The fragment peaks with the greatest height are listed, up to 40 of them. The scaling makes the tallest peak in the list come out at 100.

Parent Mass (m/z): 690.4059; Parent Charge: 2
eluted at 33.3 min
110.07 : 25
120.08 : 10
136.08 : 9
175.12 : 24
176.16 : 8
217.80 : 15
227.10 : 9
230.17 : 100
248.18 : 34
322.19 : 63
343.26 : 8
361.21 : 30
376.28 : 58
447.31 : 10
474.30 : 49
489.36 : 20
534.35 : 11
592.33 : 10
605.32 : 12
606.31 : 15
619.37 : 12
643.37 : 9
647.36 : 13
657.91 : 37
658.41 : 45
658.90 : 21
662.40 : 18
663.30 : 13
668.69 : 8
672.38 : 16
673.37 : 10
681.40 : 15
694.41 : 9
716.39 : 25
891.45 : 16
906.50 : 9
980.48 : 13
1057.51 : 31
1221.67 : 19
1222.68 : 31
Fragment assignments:
376.28,y1 +K[TMT6plex]
489.36,y2 +L
906.50,y6
361.21,b1 +[TMT6plex]-M
474.30,b2 +L
891.45,b6
681.40,precursor-18^2+
230.17,whole tag
Sequence: [TMT6plex]-MLSSQDLK[TMT6plex]
Match confidence: fair
Close rivals: [TMT6plex]-MLSSQDIK[TMT6plex] (speculative)
Measured neutral mass: 1378.797 Da

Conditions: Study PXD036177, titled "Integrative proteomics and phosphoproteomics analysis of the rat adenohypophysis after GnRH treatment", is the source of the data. Sampled organism(s): Rattus norvegicus. Conditions of this sample: material: adenohypophysis; multiplexed conditions: negative control and GnRH (gonadorelin) treated. The peptides result from digestion with trypsin. The mass spectrometer used was Q Exactive HF, with HCD as the fragmentation method.